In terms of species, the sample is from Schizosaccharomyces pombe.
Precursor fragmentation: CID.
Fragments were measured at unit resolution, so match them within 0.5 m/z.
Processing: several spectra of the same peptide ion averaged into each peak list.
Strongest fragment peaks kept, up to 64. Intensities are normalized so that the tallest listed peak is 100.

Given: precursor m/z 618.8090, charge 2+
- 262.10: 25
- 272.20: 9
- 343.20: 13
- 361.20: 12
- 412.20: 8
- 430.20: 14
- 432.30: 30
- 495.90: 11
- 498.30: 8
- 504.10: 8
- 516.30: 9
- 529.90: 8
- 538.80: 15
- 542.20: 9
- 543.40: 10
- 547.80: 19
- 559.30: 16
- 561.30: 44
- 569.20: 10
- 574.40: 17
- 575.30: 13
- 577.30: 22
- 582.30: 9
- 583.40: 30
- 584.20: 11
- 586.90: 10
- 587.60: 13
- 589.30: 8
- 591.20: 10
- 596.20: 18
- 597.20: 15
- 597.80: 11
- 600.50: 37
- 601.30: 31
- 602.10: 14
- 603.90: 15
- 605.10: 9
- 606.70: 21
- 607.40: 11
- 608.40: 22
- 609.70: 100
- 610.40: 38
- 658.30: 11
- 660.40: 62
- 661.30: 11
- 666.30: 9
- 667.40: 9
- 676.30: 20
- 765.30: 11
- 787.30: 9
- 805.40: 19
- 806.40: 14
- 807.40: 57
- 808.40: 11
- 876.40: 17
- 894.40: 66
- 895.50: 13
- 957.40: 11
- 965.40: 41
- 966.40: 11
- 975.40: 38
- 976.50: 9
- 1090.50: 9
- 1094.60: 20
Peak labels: 262.10 (y2) | 272.20 (b3) | 343.20 (b4) | 361.20 (y3) | 412.20 (b5-18) | 430.20 (b5) | 432.30 (y4) | 547.80 (y10^2) | 559.30 (b6-18) | 561.30 (y5) | 577.30 (b6) | 583.40 (y11^2) | 609.70 (parent-18^2) | 658.30 (b7-18) | 660.40 (y6) | 661.30 (y6+i) | 676.30 (b7) | 787.30 (b8-18) | 805.40 (b8) | 807.40 (y7) | 808.40 (y7+i) | 876.40 (b9) | 894.40 (y8) | 895.50 (y8+i) | 957.40 (b10-18) | 965.40 (y9) | 966.40 (y9+i) | 975.40 (b10) | 976.50 (b10+i) | 1090.50 (b11) | 1094.60 (y10)
Peptide: AAEASFVEAVDK
Match probability: 99%
Mods: none; Matched intensity: 63%; Bond coverage: 11 of 11; Protein match: Transcription initiation factor TFIID subunit 8 (taf8, O94706); Taxon: Schizosaccharomyces pombe